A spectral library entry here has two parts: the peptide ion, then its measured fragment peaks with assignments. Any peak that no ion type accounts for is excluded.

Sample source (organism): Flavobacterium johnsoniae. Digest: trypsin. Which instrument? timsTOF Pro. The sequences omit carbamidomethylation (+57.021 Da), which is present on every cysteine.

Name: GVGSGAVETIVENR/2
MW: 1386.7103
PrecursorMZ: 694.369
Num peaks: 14
411.198 26 b6-H2O+
418.205 13 y3+
500.286 22 a7+
510.269 11 b7-H2O+
528.276 19 b7+
578.795 15 y11-H2O++
616.312 27 y12++
630.349 43 y5+
639.306 11 b8-H2O+
731.405 35 y6+
860.444 54 y7+
959.517 100 y8+
1087.575 21 y10+
1387.721 76 prec+
Estimated confidence: high

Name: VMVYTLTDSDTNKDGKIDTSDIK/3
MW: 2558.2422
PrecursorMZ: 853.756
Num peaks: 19
260.198 5 y2+
263.139 6 int VY
330.182 23 b3+
462.257 6 y4+
488.770 4 y9++
576.283 11 b5-H2O+
678.336 5 y6+
707.383 6 b6+
818.909 11 y15++
932.458 5 b17-H2O++
974.477 5 y18-H2O++
1106.531 6 y20-H2O++
1230.598 4 y22++
1852.883 30 y17+
1965.966 32 y18+
2067.012 59 y19+
2230.078 68 y20+
2311.147 24 y21-H2O+
2329.148 100 y21+
Estimated confidence: very high

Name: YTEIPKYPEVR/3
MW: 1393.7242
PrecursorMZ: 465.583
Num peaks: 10
231.096 9 int TE
292.164 6 int KY
403.232 8 y3+
500.282 23 y4+
557.306 7 y9-NH3++
607.329 3 y10-H2O++
616.342 4 y10++
663.345 25 y5+
791.433 3 y6+
888.493 100 y7+
Estimated confidence: very high